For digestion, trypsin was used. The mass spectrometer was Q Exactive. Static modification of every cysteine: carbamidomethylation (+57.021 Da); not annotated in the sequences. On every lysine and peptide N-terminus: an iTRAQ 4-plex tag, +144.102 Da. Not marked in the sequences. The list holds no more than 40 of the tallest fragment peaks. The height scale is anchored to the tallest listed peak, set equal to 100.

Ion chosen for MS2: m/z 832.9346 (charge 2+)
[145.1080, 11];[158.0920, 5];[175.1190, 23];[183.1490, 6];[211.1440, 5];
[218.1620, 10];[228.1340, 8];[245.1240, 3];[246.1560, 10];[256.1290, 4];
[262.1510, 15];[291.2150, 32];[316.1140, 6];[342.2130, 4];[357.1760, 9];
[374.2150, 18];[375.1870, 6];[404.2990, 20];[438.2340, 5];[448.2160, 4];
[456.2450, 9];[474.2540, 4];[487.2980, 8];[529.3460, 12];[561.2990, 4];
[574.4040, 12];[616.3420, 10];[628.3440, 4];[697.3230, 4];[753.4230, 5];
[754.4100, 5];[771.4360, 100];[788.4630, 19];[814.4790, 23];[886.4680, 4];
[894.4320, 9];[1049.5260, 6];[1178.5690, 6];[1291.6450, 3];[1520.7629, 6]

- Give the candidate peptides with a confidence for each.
  TQIEYDPILGESR (99%)

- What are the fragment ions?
  771.4360 y7
175.1190 y1
374.2150 b2
262.1510 y2
145.1080 tag ion
246.1560 b1
616.3420 b4
218.1620 a1
894.4320 b6
487.2980 b3
1178.5690 y10
1049.5260 y9
183.1490 internal PI-CO
211.1440 internal PI
158.0920 y1-NH3
754.4100 y7-NH3
753.4230 y7-H2O
561.2990 y5
448.2160 y4
886.4680 y8
245.1240 y2-NH3
1291.6450 y11

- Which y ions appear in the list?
  y1, y2, y4, y5, y7, y8, y9, y10 and y11.

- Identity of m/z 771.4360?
  m/z 771.4360 is identified as y7, representing the last 7 residues (PILGESR), charge 1+.

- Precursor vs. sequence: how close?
  Referenced to the computed m/z of 832.9342, the error is +0.4 ppm.